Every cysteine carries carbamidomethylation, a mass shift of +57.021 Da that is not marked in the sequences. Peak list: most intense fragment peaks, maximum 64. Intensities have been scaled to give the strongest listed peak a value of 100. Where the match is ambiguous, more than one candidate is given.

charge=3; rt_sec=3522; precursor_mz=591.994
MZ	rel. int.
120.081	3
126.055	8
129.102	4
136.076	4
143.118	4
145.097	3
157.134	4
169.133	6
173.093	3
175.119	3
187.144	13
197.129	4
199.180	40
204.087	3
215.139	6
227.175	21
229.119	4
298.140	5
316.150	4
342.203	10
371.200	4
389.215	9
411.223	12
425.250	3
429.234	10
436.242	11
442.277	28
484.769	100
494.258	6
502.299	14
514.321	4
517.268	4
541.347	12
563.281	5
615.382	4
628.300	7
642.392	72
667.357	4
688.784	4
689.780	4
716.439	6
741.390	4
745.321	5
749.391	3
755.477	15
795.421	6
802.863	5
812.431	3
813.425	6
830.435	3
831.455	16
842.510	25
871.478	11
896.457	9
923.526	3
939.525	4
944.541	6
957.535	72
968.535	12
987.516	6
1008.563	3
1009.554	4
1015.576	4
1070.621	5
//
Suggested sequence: QTGK(carb)TSIAIDTIINQK
Posterior probability: 0.30
Competing matches: (carb)-QTGKTSIAIDTIINQK, 0.10; another sequence or form, 0.60
Interpreted peaks, taking the likeliest candidate: y_1-H2O 129.10, b_7-H2O++ 371.20, y_3 389.22, y_4 502.30, y_5 615.38, b_6-H2O 628.30, y_6 716.44, b_7-H2O 741.39, b_8-H2O 812.43, b_8 830.44, y_7 831.46, y_8 944.54, y_9 1015.58

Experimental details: Species sampled: Homo sapiens. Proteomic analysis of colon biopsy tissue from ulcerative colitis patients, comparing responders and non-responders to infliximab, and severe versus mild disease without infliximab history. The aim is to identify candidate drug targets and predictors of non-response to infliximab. Proteolysis was carried out with trypsin. Setup: Orbitrap Exploris 480, HCD.